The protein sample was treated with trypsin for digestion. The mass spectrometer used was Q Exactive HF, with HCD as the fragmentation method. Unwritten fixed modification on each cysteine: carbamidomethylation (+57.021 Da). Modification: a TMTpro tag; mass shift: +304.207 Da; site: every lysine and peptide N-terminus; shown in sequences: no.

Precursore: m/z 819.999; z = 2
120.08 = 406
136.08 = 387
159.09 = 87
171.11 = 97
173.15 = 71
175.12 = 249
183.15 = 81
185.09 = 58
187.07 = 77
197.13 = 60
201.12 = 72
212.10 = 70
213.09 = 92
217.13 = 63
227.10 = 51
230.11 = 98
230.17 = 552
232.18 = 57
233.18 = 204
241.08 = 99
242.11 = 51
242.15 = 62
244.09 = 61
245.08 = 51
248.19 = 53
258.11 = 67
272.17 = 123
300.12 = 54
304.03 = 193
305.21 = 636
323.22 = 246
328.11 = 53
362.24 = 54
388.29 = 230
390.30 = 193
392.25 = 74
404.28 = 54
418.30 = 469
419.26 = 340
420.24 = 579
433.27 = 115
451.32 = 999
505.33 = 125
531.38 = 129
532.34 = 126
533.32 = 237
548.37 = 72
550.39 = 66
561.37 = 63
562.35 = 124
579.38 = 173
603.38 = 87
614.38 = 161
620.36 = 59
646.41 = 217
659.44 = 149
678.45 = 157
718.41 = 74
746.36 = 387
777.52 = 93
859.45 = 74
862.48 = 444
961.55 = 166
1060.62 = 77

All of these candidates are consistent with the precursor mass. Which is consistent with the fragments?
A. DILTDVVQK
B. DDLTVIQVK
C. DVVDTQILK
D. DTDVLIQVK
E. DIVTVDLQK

Which one? A, DILTDVVQK.

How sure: 99%
Identified fragments:
305.21: intact tag
392.25: a1
420.24: b1
451.32: y1
505.33: a2
533.32: b2
561.37: y2-H2O
562.35: y2-NH3
579.38: y2
646.41: b3
678.45: y3
777.52: y4
862.48: b5
961.55: b6
1060.62: b7